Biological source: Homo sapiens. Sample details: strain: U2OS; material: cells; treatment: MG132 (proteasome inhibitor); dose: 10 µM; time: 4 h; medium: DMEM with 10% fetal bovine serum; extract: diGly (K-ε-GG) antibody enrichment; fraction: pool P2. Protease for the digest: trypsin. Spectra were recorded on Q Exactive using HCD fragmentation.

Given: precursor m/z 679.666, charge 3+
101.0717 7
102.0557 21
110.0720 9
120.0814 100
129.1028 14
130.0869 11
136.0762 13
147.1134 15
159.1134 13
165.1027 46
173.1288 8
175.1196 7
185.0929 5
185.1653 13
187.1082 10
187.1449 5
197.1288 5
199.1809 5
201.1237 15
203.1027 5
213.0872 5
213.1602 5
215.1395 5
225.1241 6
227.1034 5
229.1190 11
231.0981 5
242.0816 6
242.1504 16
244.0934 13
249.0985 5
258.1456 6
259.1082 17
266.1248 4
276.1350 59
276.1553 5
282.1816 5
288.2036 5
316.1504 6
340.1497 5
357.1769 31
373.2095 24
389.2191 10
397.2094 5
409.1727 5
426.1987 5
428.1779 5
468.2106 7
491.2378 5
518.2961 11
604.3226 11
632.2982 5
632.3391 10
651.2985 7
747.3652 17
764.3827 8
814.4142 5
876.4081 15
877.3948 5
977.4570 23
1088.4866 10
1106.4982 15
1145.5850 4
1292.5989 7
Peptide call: FQIQDISVETEDNK[+114.0429]EK
Match confidence: very strong, 99%
PTMs: a diglycine remnant of ubiquitin on K14
Theoretical neutral mass: 2035.9698 Da
Matched intensity: 67%
Bonds covered: 11 of 15
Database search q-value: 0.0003
Order not shown by the fragments: F1-Q2, Q4-I6, S7-V8
Peak annotations: 147.1134 [y1], 276.1553 [y2], 518.2961 [y3], 632.3391 [y4], 747.3652 [y5], 876.4081 [y6], 977.4570 [y7], 1106.4982 [y8], 1292.5989 [y10], 276.1350 [b2], 389.2191 [b3], 129.1028 [y1-H2O], 130.0869 [y1-NH3], 258.1456 [y2-H2O], 1088.4866 [y8-H2O], 259.1082 [b2-NH3], 814.4142 [b7-H2O], 159.1134 [int SV-CO], 173.1288 [int IS-CO], 187.1082 [int SV], 201.1237 [int IS], 203.1027 [int ET-CO], 213.0872 [int ET-H2O], 229.1190 [int DI], 231.0981 [int ET], 242.1504 [int QI], 244.0934 [int QD], 316.1504 [int DIS], 357.1769 [int IQD], 101.0717 [immonium Q], 102.0557 [immonium E], 120.0814 [immonium F]